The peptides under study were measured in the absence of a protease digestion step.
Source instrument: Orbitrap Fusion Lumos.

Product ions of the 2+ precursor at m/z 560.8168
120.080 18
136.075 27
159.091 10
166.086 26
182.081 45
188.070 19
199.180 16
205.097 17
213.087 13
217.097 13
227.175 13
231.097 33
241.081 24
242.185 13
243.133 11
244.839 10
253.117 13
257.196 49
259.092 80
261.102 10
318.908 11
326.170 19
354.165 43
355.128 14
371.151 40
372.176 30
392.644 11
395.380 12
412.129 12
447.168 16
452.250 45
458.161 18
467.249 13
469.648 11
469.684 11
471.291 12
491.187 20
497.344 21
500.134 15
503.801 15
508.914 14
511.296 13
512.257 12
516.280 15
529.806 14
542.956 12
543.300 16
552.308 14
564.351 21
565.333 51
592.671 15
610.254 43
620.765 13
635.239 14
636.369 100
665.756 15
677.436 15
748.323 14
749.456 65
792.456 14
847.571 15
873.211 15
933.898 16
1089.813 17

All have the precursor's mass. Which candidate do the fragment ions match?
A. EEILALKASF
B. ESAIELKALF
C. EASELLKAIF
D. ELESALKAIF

Which one? A, EEILALKASF. The counts of b and y ions that match are 8 for A, 1 for B, 1 for C and 4 for D.

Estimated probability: 99%
Peaks accounted for:
- 166.086: y1
- 253.117: y2
- 452.250: y4
- 565.333: y5
- 636.369: y6
- 749.456: y7
- 259.092: b2
- 372.176: b3
- 241.081: b2-18
- 354.165: b3-18
- 467.249: b4-18
- 231.097: a2
- 120.080: immonium F